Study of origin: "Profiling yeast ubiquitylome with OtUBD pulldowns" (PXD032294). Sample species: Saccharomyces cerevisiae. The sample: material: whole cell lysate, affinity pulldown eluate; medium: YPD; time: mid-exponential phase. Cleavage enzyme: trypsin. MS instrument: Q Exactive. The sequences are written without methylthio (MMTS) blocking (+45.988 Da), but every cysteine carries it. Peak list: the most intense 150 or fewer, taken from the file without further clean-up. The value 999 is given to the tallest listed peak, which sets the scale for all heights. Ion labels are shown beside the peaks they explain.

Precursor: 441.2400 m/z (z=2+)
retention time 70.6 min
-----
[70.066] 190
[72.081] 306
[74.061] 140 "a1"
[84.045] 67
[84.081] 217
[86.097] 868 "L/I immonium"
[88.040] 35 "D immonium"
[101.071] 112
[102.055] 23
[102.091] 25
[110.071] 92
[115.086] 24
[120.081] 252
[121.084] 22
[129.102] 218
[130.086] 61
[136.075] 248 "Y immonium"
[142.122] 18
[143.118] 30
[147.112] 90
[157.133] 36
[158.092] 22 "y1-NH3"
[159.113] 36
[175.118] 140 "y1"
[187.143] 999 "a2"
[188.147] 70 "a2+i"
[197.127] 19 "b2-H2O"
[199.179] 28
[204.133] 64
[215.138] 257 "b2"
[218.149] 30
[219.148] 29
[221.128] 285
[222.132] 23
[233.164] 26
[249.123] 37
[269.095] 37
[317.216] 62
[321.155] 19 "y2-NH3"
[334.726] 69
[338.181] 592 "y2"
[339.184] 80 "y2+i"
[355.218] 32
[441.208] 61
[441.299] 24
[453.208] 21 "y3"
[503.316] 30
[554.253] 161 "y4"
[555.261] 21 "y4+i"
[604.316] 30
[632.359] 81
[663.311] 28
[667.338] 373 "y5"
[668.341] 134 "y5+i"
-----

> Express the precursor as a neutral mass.
The m/z less the proton mass (1.00728), all multiplied by 2, is 880.465 Da.

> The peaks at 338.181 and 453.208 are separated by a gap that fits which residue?
The two peaks differ by 115.027; this matches aspartate (D), residue mass 115.027.

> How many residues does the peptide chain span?
The peptide is 7 residues long.

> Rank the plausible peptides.
TLLTDYR
Confidence: 99%

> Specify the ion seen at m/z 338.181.
It is y2 at m/z 338.181: the last 2 residues (YR), charge 1+.

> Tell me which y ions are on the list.
y1, y2, y3, y4 and y5.

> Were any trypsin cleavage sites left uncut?
None.